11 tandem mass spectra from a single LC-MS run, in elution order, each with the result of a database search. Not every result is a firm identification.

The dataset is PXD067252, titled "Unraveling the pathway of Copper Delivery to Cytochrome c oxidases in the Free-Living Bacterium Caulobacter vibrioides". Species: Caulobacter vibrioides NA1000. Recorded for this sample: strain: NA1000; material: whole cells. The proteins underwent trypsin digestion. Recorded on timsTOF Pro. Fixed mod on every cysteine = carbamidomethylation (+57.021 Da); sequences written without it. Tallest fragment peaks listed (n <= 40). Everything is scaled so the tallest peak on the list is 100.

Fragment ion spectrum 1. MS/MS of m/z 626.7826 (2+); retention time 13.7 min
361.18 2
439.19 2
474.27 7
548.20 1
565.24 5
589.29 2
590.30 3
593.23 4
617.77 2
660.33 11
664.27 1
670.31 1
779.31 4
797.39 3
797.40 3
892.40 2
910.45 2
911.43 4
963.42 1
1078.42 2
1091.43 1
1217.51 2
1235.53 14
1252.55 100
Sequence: [-18.0106]-ETENHADLADR, 60%
Annotated peaks: [(361.18, "y3"), (474.27, "y4"), (565.24, "a5"), (589.29, "y5"), (593.23, "b5"), (617.77, "p-H2O++"), (660.33, "y6"), (664.27, "b6"), (797.39, "y7"), (911.43, "y8"), (963.42, "b9"), (1252.55, "p")]

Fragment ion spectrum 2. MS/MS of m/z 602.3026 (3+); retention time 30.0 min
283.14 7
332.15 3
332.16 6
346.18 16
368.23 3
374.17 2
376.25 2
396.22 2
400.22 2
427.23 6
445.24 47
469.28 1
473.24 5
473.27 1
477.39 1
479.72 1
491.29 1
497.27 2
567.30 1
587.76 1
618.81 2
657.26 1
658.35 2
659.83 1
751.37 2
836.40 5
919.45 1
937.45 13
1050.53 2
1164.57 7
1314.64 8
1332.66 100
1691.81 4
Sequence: LD[-18.0106]YVPANITSEEDTKK, 85%
Annotated peaks: [(283.14, "internal PAN"), (346.18, "a3"), (374.17, "b3"), (376.25, "y3"), (396.22, "internal PANI"), (445.24, "a4"), (473.24, "b4"), (473.27, "y4-H2O"), (491.29, "y4"), (497.27, "internal PANIT"), (836.40, "y7"), (919.45, "y8-H2O"), (937.45, "y8"), (1050.53, "y9"), (1164.57, "y10"), (1314.64, "b12"), (1332.66, "y12"), (1691.81, "y15")]

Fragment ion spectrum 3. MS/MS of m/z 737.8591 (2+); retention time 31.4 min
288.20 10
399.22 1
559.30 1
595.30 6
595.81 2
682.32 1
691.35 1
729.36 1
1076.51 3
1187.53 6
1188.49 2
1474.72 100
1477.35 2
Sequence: GEVIASTFDEPAT[-18.0106]R, 10% or GEVIAST[-18.0106]FDEPATR, 10% or GEVIAS[-18.0106]TFDEPATR, 10%
Annotated peaks for the leading candidate: [(399.22, "b4"), (595.30, "y11++"), (729.36, "p-NH3++"), (1076.51, "y10"), (1474.72, "p")]

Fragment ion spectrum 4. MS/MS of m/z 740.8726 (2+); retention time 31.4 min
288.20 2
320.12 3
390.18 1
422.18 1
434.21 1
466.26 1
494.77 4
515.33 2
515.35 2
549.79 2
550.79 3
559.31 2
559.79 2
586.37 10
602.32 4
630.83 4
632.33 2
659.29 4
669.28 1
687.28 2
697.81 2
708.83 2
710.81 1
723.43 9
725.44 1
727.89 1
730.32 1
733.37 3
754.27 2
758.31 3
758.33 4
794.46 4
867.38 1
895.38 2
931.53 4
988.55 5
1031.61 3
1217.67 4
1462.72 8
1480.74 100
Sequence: GYGSQGHAHALNLR, 99%
Annotated peaks: [(288.20, "y2"), (466.26, "y8++"), (494.77, "y9++"), (515.33, "y4"), (586.37, "y5"), (602.32, "y11++"), (630.83, "y12++"), (659.29, "a7"), (669.28, "b7-H2O"), (687.28, "b7"), (723.43, "y6"), (730.32, "a8"), (758.33, "b8"), (794.46, "y7"), (867.38, "a9"), (895.38, "b9"), (931.53, "y8"), (988.55, "y9"), (1480.74, "p")]

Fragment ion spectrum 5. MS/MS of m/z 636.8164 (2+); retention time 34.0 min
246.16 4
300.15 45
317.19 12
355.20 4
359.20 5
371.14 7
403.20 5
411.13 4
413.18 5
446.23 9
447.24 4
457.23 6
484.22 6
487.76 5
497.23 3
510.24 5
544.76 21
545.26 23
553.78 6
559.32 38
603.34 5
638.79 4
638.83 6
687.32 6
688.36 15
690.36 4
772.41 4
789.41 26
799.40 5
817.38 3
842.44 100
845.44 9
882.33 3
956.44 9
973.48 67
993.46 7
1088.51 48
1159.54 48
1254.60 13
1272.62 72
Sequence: none found

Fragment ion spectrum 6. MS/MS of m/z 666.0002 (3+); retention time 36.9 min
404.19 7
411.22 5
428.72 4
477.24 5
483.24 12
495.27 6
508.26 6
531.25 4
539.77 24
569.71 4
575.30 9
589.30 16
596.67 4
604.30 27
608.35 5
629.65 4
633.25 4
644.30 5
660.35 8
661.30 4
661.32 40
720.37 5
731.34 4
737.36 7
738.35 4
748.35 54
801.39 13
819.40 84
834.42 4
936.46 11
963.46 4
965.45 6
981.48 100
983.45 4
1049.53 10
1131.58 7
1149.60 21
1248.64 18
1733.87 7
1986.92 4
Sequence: FPHLLSN[+0.9840]GNPVASGSLDGGR, 65% or FPHLLSNGN[+0.9840]PVASGSLDGGR, 20%
Annotated peaks for the leading candidate: [(404.19, "y4"), (495.27, "b4"), (508.26, "y11++"), (531.25, "b10-NH3++"), (539.77, "b10++"), (589.30, "b11++"), (604.30, "y6"), (608.35, "b5"), (644.30, "y7-NH3"), (661.32, "y7"), (731.34, "y8-NH3"), (748.35, "y8"), (801.39, "y9-H2O"), (819.40, "y9"), (963.46, "b9-H2O"), (981.48, "b9"), (1248.64, "b12"), (1733.87, "y18-H2O")]

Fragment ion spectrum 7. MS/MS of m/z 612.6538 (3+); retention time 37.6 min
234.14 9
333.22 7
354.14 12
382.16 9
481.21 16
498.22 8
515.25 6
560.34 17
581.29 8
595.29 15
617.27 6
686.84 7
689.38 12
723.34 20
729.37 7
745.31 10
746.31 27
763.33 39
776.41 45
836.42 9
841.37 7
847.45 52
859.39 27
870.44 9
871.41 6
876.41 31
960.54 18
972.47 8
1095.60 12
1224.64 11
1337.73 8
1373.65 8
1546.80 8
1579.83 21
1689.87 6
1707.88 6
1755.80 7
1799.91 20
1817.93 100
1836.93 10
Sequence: unidentified

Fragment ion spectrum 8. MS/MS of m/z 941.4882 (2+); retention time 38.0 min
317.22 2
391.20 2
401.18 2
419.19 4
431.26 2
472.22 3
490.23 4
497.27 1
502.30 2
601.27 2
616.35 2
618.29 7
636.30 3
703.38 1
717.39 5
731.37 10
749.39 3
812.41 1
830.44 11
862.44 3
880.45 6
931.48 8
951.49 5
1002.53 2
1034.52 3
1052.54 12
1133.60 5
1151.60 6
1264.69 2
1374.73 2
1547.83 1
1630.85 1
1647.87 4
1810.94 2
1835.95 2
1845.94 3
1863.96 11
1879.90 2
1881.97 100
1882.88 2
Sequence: AYT[-18.0106]TAQLVTAYTNANLGK, 45% or AYTT[-18.0106]AQLVTAYTNANLGK, 45%
Annotated peaks for the leading candidate: [(317.22, "y3"), (391.20, "a4"), (401.18, "b4-H2O"), (419.19, "b4"), (431.26, "y4"), (472.22, "b5-H2O"), (490.23, "b5"), (502.30, "y5"), (601.27, "b6-NH3"), (616.35, "y6"), (618.29, "b6"), (703.38, "a7"), (717.39, "y7"), (731.37, "b7"), (830.44, "b8"), (862.44, "y8-H2O"), (880.45, "y8"), (931.48, "b9"), (951.49, "y9"), (1002.53, "b10"), (1034.52, "y10-H2O"), (1052.54, "y10"), (1133.60, "y11-H2O"), (1151.60, "y11"), (1264.69, "y12"), (1374.73, "y13-H2O"), (1630.85, "y16-NH3"), (1647.87, "y16"), (1810.94, "y17"), (1881.97, "p")]

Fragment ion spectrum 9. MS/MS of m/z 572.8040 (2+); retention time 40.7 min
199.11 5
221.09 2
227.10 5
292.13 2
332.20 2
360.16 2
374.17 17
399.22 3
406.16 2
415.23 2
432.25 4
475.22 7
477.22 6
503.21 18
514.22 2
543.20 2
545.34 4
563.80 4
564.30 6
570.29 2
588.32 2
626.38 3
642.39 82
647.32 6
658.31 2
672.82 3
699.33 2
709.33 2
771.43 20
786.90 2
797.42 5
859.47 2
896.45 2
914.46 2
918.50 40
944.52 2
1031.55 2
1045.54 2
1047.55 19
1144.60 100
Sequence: PEFEPLTGVR, 99%
Annotated peaks: [(199.11, "a2"), (227.10, "b2"), (374.17, "b3"), (406.16, "internal EFE"), (415.23, "y4-NH3"), (432.25, "y4"), (475.22, "a4"), (503.21, "b4"), (545.34, "y5"), (563.80, "p-H2O++"), (564.30, "p-NH3++"), (642.39, "y6"), (771.43, "y7"), (918.50, "y8"), (1047.55, "y9"), (1144.60, "p")]

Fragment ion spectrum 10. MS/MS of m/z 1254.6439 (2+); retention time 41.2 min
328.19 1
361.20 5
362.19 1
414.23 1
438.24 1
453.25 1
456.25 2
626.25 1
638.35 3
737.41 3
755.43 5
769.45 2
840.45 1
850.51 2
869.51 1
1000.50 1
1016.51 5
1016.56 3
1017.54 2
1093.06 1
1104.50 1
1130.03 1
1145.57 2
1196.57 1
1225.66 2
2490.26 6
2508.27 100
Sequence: not identified

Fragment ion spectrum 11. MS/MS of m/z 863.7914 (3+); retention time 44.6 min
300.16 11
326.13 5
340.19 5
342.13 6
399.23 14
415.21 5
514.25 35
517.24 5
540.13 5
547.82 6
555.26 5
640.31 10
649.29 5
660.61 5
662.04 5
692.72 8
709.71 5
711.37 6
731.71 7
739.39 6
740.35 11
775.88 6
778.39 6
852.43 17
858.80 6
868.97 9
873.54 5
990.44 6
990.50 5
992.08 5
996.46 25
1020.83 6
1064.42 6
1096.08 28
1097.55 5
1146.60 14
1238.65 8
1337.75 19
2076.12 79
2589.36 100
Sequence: LGEVDPEIWNVPFYGSKPSLTLK, 90%
Annotated peaks: [(300.16, "b3"), (340.19, "internal PEI"), (342.13, "internal DPE"), (399.23, "b4"), (514.25, "b5"), (640.31, "internal PEIWN"), (740.35, "b7"), (868.97, "y15++"), (873.54, "y8"), (1096.08, "y19++"), (1238.65, "y22++"), (1337.75, "y12"), (2076.12, "y18"), (2589.36, "p")]